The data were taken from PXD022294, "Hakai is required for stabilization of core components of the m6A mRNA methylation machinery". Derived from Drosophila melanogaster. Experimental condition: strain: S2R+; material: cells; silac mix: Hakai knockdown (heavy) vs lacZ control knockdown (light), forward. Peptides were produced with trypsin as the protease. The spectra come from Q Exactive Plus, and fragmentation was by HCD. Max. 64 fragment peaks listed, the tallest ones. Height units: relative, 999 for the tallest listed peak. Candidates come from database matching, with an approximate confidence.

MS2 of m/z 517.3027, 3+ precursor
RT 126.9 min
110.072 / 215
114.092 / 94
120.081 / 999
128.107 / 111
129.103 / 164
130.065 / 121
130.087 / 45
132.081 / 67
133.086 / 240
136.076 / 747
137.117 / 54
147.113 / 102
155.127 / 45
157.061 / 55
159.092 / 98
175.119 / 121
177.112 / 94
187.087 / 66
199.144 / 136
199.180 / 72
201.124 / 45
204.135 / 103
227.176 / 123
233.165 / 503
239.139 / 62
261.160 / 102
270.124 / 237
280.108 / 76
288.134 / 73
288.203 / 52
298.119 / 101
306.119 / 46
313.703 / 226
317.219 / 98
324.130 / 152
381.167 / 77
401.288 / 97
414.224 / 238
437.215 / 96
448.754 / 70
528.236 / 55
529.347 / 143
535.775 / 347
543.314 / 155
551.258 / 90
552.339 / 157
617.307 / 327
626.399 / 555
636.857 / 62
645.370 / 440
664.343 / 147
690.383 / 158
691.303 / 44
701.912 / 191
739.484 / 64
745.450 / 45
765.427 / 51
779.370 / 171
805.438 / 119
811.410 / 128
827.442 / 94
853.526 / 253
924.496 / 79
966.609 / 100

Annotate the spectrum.
y1 (175.119); y2 (288.203); y3 (401.288); y4 (529.347); y5 (626.399); y5++ (313.703); y6 (739.484); y7 (853.526); y8 (966.609); y9++ (552.339); y11++ (645.370); y12++ (701.912); b2 (261.160); b7 (811.410); b8 (924.496); y11-NH3++ (636.857); a2 (233.165); internal LL-CO (199.180); internal LL (227.176); internal GEH-H2O (306.119); internal GEH (324.130); internal LGEH (437.215); immonium H (110.072); immonium F (120.081)

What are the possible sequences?
FLGEHLNLPQLLR
Probability correct: 0.99

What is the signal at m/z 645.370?
Peak m/z 645.370 -> y11++: the last 11 residues (GEHLNLPQLLR), charge 2+.

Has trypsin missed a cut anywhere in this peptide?
Count: 0.

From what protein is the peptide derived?
Guanine nucleotide-binding protein-like 1 (Ns4, Q9VIJ9), residues 418 to 430.

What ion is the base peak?
m/z 120.081 represents immonium F, namely the immonium ion of phenylalanine.